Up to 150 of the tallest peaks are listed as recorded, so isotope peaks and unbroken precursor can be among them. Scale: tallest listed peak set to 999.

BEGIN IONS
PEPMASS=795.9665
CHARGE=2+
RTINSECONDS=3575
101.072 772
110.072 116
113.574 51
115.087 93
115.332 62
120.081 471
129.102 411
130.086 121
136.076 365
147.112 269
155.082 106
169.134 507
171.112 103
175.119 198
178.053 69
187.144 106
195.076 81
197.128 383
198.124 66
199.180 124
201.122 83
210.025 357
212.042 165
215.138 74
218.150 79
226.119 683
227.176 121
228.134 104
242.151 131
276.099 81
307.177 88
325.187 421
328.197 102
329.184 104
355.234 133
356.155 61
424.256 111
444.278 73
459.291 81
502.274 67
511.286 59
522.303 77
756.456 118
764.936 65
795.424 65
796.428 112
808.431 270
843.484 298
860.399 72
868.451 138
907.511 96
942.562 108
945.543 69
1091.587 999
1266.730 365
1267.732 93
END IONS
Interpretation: VPQPVQVSPSLLQAK [0.99]
PTMs: none
Molecular formula: C72H123N19O21
Calculated monoisotopic mass: 1589.9141 Da
Precursor error: +2.7 ppm
Protein: Ankyrin repeat domain-containing protein 12 (ANKRD12, Q6UB98)
Residues: 1792-1806
Species: Homo sapiens
Precursor neutral mass: 1589.918 Da
Stretches of unproven order: V1-P2, P4-Q6, P9-L11, L12-Q13
What each peak is: imm(Q) = 101.072, y(1)-H2O = 129.102, y(1)-NH3 = 130.086, y(1) = 147.112, a(2) = 169.134, b(2) = 197.128, y(2)-NH3 = 201.122, y(2) = 218.150, b(3)-H2O = 307.177, b(3) = 325.187, y(3)-H2O = 328.197, y(3)-NH3 = 329.184, internal LLQ = 355.234, internal PVQV = 424.256, y(4) = 459.291, internal PVQVS = 511.286, y(7) = 756.456, y(8) = 843.484, y(9) = 942.562, y(12) = 1266.730, y(12) iso1 = 1267.732

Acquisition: Sample: Homo sapiens. Sample details: material: colon tissue; method: LC-MS/MS, Q Exactive HF. Cleavage enzyme: trypsin. How were the ions fragmented? By HCD.